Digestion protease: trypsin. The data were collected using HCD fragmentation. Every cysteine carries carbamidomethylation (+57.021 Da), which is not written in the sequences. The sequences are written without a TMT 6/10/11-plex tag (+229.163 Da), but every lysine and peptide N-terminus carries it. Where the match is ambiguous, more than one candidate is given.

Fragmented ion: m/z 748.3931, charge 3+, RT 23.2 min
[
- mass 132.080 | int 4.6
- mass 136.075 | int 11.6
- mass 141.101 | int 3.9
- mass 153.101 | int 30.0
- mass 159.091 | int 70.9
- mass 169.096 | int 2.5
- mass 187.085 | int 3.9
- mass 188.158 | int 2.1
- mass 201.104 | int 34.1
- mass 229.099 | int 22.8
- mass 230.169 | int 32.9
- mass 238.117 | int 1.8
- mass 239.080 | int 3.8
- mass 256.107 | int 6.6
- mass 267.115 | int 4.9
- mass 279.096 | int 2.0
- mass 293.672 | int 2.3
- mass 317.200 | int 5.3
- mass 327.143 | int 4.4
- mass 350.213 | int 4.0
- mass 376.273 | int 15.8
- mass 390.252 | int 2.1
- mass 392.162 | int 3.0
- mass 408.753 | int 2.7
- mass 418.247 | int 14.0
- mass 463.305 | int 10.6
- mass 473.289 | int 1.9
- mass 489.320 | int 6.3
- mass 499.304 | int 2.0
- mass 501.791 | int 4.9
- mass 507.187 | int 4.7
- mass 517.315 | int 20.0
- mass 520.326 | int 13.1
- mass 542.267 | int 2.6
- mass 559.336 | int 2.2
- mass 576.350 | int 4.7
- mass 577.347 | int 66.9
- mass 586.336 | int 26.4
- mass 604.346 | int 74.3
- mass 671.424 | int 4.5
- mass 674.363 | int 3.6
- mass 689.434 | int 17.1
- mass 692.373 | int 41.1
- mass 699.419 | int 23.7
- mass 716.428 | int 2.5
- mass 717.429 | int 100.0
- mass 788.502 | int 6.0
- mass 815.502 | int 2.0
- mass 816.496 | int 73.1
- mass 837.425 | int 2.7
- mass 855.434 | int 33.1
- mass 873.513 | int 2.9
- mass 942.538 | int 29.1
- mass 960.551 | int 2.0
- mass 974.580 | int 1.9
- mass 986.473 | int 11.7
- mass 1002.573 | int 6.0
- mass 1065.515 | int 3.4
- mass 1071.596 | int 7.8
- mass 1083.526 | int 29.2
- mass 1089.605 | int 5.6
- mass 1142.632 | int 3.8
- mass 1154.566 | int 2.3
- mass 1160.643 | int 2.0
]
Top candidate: STVSLVWSAPMYDGGSK - 99%
Chemical formula: C95[13C]8H161N21[15N]2O30S | Error: -6.0 ppm | Share of listed intensity explained: 87% | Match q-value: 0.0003 | Measured neutral mass: 2242.157 Da
Interpreted peaks: imm(Y) (136.075) | int AP-CO (141.101) | imm(W) (159.091) | int AP (169.096) | int PM-CO (201.104) | int PM (229.099) | cleaved tag (230.169) | int YD (279.096) | b1 (317.200) | y1 (376.273) | a2 (390.252) | int PMY (392.162) | b2 (418.247) | y2 (463.305) | a3 (489.320) | b3-H2O (499.304) | int PMYD (507.187) | b3 (517.315) | y3 (520.326) | y8^2 (542.267) | y4-H2O (559.336) | a4 (576.350) | y4 (577.347) | b4-H2O (586.336) | b4 (604.346) | y5-H2O (674.363) | a5 (689.434) | y5 (692.373) | b5-H2O (699.419) | b5 (717.429) | a6 (788.502) | b6 (816.496) | y6-H2O (837.425) | y6 (855.434) | a7 (974.580) | y7 (986.473) | b7 (1002.573) | y8-H2O (1065.515) | b8-H2O (1071.596) | y8 (1083.526) | b8 (1089.605) | b9-H2O (1142.632) | y9 (1154.566) | b9 (1160.643)